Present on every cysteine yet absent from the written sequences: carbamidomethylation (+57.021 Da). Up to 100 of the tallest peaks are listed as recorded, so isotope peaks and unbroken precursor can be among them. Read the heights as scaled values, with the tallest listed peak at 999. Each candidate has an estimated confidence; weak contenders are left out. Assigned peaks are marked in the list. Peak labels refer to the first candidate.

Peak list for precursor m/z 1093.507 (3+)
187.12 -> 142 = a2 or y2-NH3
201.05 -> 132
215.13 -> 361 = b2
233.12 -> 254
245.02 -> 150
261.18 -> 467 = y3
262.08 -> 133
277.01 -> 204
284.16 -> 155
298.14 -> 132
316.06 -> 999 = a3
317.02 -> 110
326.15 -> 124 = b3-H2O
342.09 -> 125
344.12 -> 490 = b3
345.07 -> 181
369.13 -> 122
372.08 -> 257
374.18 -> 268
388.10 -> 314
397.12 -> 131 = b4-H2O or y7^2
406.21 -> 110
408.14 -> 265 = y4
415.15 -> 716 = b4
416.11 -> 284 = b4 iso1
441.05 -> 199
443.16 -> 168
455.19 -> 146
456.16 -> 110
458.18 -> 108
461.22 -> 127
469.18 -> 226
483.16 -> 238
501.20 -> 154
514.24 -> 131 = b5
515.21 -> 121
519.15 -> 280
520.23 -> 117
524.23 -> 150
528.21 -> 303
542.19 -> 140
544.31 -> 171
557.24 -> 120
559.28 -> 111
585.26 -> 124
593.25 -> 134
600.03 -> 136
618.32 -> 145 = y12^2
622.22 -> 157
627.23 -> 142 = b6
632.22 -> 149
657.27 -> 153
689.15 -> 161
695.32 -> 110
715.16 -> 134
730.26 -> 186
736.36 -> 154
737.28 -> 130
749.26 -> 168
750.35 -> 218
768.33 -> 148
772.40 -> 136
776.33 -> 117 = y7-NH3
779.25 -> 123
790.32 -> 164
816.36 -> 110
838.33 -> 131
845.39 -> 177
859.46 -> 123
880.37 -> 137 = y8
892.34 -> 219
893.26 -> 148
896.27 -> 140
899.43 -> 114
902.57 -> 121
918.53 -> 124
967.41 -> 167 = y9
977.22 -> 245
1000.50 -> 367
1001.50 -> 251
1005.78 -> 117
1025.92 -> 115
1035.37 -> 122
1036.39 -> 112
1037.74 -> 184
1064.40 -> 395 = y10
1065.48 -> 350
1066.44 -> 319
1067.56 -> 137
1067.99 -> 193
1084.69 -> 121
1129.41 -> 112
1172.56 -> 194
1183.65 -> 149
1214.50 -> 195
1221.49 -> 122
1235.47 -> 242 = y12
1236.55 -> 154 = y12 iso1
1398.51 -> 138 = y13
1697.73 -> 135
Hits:
1. VDEAVLEEM[+15.9949]LPYLSQFYGNPSSM[+15.9949]HTFGGK [near certain, 99%]
Modified residues: oxidation on M9 and oxidation on M23 | Molecular formula: C146H216N34O48S2 | Calculated mass: 3277.4948 Da | Explained intensity: 30% | Bond coverage: 12 of 28 | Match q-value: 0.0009 | Taxon: Trichodesmium erythraeum | Measured neutral mass: 3277.499 Da

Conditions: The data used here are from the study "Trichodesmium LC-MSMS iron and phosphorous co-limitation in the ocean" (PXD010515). Sample species: Trichodesmium erythraeum IMS101. Digestion of the proteins employed trypsin. Instrument = Orbitrap Fusion. MS2 resolution: low (0.5 m/z tolerance).